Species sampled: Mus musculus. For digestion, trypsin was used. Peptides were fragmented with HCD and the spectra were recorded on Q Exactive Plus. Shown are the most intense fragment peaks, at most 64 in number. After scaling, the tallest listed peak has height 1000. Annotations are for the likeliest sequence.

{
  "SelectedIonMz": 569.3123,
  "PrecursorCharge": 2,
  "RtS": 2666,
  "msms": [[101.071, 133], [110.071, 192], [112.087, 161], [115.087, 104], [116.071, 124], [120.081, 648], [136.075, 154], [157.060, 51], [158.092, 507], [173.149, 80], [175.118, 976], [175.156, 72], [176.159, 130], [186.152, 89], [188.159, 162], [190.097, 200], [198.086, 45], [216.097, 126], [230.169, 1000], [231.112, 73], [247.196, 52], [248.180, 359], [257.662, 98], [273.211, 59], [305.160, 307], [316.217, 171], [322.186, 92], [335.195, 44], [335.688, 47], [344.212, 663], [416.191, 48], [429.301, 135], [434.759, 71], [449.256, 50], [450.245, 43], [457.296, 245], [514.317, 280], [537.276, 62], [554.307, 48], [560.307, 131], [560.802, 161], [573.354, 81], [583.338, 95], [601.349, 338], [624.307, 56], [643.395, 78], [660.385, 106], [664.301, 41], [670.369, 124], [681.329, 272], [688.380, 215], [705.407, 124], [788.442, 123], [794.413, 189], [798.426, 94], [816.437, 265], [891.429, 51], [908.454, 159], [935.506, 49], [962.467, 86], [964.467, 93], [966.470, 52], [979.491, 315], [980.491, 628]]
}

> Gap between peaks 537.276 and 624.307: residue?
With a residue mass of 87.032, serine (S) matches the gap of 87.031.

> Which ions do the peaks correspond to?
Q immonium at 101.071 | R-NH3 immonium at 112.087 | F immonium at 120.081 | y1-NH3 at 158.092 | y1 at 175.118 | int SQ-H2O at 198.086 | int SQ at 216.097 | cleaved tag at 230.169 | y2-NH3 at 305.160 | a1 at 316.217 | y2 at 322.186 | b1 at 344.212 | a2 at 429.301 | y3 at 450.245 | b2 at 457.296 | b3 at 514.317 | y4 at 537.276 | prec-H2O 2+ at 560.307 | prec-NH3 2+ at 560.802 | a4 at 573.354 | b4-H2O at 583.338 | b4 at 601.349 | y5 at 624.307 | a5 at 660.385 | y6-NH3 at 664.301 | b5-H2O at 670.369 | y6 at 681.329 | b5 at 688.380 | a6 at 788.442 | y7 at 794.413 | b6-H2O at 798.426 | b6 at 816.437

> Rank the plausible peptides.
(tmt)-NLGSSQFR - 0.99

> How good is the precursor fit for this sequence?
We calculate m/z 569.3143, so the error is -3.6 ppm.

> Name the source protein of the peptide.
Pseudouridylate synthase 1 homolog (Pus1, Q9WU56), residues 99 to 106.

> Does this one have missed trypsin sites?
Zero.